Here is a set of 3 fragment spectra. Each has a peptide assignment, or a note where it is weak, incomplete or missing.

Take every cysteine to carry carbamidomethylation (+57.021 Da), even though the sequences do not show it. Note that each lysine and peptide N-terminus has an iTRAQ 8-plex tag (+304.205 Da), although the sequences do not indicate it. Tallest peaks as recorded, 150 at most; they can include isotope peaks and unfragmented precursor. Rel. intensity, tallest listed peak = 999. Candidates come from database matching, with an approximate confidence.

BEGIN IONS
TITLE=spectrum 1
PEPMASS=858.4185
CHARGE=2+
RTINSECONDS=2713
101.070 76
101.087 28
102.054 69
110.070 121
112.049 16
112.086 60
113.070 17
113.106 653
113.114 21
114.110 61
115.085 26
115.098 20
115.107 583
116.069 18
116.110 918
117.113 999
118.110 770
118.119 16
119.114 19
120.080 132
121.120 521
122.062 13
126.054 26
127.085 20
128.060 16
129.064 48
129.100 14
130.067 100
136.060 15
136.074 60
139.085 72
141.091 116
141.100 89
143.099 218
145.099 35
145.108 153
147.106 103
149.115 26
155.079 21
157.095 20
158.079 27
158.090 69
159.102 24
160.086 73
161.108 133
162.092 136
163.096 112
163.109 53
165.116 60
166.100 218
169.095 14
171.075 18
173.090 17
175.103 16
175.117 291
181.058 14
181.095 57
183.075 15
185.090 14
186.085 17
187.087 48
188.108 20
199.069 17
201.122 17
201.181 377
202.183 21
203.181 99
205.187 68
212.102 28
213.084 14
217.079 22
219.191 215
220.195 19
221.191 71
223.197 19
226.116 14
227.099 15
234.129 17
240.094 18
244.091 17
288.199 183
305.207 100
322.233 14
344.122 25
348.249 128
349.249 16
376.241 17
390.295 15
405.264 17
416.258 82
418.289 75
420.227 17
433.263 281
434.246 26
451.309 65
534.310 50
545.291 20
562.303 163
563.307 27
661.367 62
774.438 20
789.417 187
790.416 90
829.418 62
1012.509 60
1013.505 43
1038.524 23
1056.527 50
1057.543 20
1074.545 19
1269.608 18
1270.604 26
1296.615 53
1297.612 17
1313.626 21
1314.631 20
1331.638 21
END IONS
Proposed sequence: QEPTS(+79.97)PFEQLR
Estimated probability: 85%
Runners-up: QEPT(+79.97)SPFEQLR - 10%
These differ only in where the modification sits.
Annotation (top candidate): Imm-Q 101.070; Imm-E 102.054; Imm-R-NH3 112.086; reporter ion 113.106; reporter ion 113.114; reporter ion 114.110; reporter ion 115.107; reporter ion 116.110; reporter ion 117.113; reporter ion 118.110; reporter ion 118.119; reporter ion 119.114; reporter ion 121.120; y1-NH3 158.090; y1 175.117; y2 288.199; tag ion 305.207; a1 405.264; y3 416.258; b1 433.263; a2 534.310; b2-NH3 545.291; b2 562.303; b2 iso1 563.307; y6 789.417; y6 iso1 790.416; b5-H3PO4 829.418; y9-H3PO4 1056.527

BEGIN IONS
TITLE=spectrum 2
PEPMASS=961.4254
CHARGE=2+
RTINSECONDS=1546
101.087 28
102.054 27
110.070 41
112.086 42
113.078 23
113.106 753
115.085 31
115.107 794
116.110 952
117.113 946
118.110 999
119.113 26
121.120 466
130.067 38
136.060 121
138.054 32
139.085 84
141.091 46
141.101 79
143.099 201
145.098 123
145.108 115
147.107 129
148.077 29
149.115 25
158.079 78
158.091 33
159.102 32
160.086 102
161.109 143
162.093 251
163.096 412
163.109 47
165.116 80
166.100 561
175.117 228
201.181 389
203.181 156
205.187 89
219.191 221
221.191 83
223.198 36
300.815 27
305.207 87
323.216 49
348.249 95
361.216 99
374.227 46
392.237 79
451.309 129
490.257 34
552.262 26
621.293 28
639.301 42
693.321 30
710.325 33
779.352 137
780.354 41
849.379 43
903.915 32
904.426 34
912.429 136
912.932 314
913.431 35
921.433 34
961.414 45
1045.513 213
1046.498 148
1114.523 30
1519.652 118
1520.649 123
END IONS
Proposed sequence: SCSAS(+79.97)PVTEEESVR
Estimated probability: 99%
Annotation: Imm-E 102.054; Imm-R-NH3 112.086; reporter ion 113.106; reporter ion 115.107; reporter ion 116.110; reporter ion 117.113; reporter ion 118.110; reporter ion 119.113; reporter ion 121.120; y1-NH3 158.091; y1 175.117; tag ion 305.207; y3 361.216; b1 392.237; y4 490.257; b3-H2O 621.293; b3 639.301; b5-H3PO4 779.352; b5-H3PO4 iso1 780.354; y7 849.379; parent-H3PO4 2+ 912.429; parent 2+ 961.414; y9 1045.513; y10-H3PO4 1114.523

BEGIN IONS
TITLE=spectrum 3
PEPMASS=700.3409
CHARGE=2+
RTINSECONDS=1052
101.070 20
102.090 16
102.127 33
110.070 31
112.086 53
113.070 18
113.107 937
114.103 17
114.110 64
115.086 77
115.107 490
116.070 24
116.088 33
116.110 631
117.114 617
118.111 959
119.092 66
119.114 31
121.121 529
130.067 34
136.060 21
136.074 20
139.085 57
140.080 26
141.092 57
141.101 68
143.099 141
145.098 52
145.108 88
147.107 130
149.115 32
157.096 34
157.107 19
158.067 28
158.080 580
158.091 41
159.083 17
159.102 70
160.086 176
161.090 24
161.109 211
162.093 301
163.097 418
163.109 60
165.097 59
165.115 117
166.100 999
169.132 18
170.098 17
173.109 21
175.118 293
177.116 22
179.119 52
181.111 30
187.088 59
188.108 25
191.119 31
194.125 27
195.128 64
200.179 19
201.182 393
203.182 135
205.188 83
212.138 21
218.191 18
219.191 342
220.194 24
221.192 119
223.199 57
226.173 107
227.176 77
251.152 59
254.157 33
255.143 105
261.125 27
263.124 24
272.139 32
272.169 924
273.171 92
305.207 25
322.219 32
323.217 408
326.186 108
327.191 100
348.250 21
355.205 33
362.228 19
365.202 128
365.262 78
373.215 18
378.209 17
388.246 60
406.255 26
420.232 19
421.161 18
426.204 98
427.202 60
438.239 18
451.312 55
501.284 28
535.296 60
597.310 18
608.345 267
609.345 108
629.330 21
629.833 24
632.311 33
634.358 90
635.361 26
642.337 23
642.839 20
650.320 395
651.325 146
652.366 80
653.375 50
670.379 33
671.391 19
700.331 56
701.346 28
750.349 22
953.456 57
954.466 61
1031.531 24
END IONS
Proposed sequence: TEDPVTT(+79.97)PR
Estimated probability: 70%
Runners-up: TEDPVT(+79.97)TPR - 30%
These differ only in where the modification sits.
Annotation (top candidate): Imm-R-NH3 112.086; reporter ion 113.107; reporter ion 114.103; reporter ion 114.110; reporter ion 115.107; reporter ion 116.110; reporter ion 117.114; reporter ion 118.111; reporter ion 119.114; reporter ion 121.121; y1-H2O 157.107; y1-NH3 158.091; y1 175.118; y2-H2O 254.157; y2-NH3 255.143; y2 272.169; y2 iso1 273.171; tag ion 305.207; y3-H3PO4 355.205; b1 406.255; b2 535.296; b3-H2O 632.311; b3 650.320; b3 iso1 651.325; y6-H3PO4 652.366; y6-H3PO4 iso1 653.375; parent 2+ 700.331; y6 750.349

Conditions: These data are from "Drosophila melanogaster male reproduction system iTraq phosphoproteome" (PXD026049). The sample originates from Drosophila melanogaster. Male reproductive systems (testis, accessory gland, ejaculatory duct and bulb) dissected; proteins extracted, digested, iTRAQ-labelled, phosphopeptides enriched with TiO2; LC-MS/MS on Q Exactive HF. Sample details: material: male reproductive system (testis, accessory gland, ejaculatory duct, ejaculatory bulb); extract: TiO2 phosphopeptide enrichment; mixed conditions: Wolbachia wMel-infected and uninfected males, 3 replicates each. Peptides were produced with trypsin as the protease. The measurements used Q Exactive HF as the mass spectrometer and HCD for fragmentation.